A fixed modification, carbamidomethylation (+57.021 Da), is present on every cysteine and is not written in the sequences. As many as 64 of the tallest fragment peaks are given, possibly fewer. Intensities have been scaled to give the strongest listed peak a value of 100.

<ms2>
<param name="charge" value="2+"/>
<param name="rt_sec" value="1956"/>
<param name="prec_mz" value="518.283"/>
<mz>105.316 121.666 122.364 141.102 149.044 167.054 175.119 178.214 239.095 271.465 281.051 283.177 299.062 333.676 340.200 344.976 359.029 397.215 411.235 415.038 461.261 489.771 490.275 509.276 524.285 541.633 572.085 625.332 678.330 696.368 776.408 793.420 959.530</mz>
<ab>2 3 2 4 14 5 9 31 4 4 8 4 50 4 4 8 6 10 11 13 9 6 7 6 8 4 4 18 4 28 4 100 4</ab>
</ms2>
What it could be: {"K[GG]PATSYVR": 0.99}
Modified residues: a diglycine remnant of ubiquitin on K1
Molecular formula: C45H74N14O14
Theoretical neutral mass: 1034.5509 Da
Share of listed intensity explained: 49%
Bonds covered: 5 of 7
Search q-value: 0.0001
From protein: Large ribosomal subunit protein eL28 (RPL28, P46779)
Organism: Homo sapiens
Neutral mass: 1034.551 Da
Stretches of unproven order: S5-V7
Ions assigned:
175.12 → y1
524.29 → y4
625.33 → y5
696.37 → y6
793.42 → y7
397.22 → y7++
340.20 → b2
411.24 → b3
509.28 → precursor-H2O++

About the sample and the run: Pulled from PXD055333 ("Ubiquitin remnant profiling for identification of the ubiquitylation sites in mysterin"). Taxonomy: Homo sapiens. Sample conditions: strain: HEK293T; material: cells; genotype: mysterin RING finger and ATPase mutant (H4014N/K2426A/K2775A) overexpression; extract: K-ε-GG ubiquitin remnant peptide enrichment. Protein digestion was performed with trypsin. Instrument and fragmentation method: Orbitrap Fusion Lumos, HCD.